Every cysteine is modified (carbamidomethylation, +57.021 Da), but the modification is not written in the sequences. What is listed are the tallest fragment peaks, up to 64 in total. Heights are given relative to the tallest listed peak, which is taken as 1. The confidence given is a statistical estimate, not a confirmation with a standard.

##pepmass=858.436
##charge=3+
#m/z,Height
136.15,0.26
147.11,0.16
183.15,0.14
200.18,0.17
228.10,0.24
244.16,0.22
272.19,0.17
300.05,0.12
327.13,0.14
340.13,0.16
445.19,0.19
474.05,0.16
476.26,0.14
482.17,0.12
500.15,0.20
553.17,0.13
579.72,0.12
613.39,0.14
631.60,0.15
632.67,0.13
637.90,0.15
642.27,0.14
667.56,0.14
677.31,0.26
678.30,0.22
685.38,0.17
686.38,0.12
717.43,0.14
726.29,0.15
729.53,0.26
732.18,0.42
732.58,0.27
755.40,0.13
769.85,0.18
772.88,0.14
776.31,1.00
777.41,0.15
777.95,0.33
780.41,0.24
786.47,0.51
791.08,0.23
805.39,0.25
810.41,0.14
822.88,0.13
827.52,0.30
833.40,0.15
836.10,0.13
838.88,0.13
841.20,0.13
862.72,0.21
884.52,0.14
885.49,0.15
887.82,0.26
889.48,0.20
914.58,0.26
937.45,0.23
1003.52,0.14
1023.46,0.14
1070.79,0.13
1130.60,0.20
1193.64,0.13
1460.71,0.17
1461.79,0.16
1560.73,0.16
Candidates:
#1 INEGDTAVVDVGESGQIIVSKGEEK	0.99
Modified residues: none
Molecular formula: C108H181N29O43
Calculated monoisotopic mass: 2572.2868 Da
Share of listed intensity explained: 36%
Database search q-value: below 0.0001
Protein: ATPase AAA-2 (Tery_2437, Q112C2)
Species: Trichodesmium erythraeum
Residues the ladder does not order: I1-N2, E3-D5, T6-A7, V9-D10, G12-E13, S14-G15, S20-E24
Peak annotations:
y_1	147.11
y_6	677.31
y_7	776.31
y_8	889.48
y_10	1130.60
y_12++	637.90
y_14	1460.71
y_15++	780.41
y_17++	887.82
y_18++	937.45
y_20++	1023.46
b_2	228.10
b_16++	786.47
b_3-NH3	340.13
a_2	200.18
y_4-NH3 or y_8++	445.19
y_7 13C	777.41
y_14 13C	1461.79

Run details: The sample derives from Trichodesmium erythraeum IMS101. Peptides were generated by digestion with trypsin. Analysis was carried out on Orbitrap Fusion. The fragment scans are low resolution (about ±0.5 m/z).